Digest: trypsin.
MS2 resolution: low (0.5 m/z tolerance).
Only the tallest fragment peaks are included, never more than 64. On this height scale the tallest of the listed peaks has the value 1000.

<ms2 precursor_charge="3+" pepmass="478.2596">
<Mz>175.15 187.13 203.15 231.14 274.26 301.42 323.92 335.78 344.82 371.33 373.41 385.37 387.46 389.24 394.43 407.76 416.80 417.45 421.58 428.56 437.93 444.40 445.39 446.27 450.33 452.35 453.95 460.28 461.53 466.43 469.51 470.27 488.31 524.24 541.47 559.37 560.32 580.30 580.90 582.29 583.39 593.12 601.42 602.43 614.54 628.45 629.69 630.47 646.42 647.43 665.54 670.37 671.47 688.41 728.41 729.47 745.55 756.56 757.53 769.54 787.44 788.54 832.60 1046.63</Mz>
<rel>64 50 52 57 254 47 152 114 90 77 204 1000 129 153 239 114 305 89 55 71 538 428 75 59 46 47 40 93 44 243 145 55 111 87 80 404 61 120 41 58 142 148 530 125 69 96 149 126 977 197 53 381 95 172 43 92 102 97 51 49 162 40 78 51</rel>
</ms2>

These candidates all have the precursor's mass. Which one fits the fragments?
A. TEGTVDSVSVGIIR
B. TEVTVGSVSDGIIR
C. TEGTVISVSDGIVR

C, peptide TEGTVISVSDGIVR. b and y ion matches: 5 for A, 4 for B and 18 for C.

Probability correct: 0.99
What each peak is:
* 385.37 = b8-H2O^2
* 646.42 = y6
* 437.93 = b9^2
* 601.42 = b6
* 444.40 = y4
* 559.37 = y5
* 670.37 = b7-H2O
* 416.80 = y8^2
* 274.26 = y2
* 394.43 = b8^2
* 373.41 = y7^2
* 647.43 = y6+i
* 688.41 = b7
* 787.44 = b8
* 389.24 = b4
* 323.92 = y6^2
* 593.12 = y12-H2O^2
* 583.39 = b6-H2O
* 387.46 = y3
* 602.43 = b6+i
* 580.30 = b12^2
* 335.78 = b7-H2O^2
* 407.76 = y8-H2O^2
* 488.31 = b5
* 745.55 = y7
* 628.45 = y6-H2O
* 671.47 = b7-H2O+i
* 460.28 = a5
* 344.82 = b7^2
* 524.24 = b11^2
* 541.47 = y5-H2O
* 832.60 = y8
* 445.39 = y4+i
* 175.15 = y1
* 560.32 = y5+i
* 231.14 = b2
* 203.15 = a2
* 1046.63 = b11
* 769.54 = b8-H2O
* 728.41 = y7-NH3
* 788.54 = b8+i